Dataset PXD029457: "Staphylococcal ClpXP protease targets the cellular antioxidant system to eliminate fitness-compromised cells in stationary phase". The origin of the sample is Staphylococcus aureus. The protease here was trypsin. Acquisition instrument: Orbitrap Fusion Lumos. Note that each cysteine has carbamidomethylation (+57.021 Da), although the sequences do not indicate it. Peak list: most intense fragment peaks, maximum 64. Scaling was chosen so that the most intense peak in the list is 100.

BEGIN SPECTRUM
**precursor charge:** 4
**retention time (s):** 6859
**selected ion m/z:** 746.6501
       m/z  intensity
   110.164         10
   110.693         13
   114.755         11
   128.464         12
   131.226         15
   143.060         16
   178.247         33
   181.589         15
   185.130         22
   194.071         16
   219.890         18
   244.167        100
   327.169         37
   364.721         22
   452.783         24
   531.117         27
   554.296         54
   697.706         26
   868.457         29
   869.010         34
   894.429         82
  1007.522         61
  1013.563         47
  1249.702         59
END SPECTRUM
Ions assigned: internal AI at 185.130, y2 at 244.167, b3 at 327.169, b5 at 554.296, b9 at 894.429, b10 at 1007.522, y9 at 1013.563, y11 at 1249.702
Suggested sequence: PTQLNPEGGILETEAAIHVSNVQLLDPK
Estimated probability: 90%
Alternatives: -
Chemical formula: C131H215N35O44
Theoretical neutral mass: 2982.5662 Da
Precursor error: +1.7 ppm
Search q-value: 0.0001
Protein's organism: Staphylococcus aureus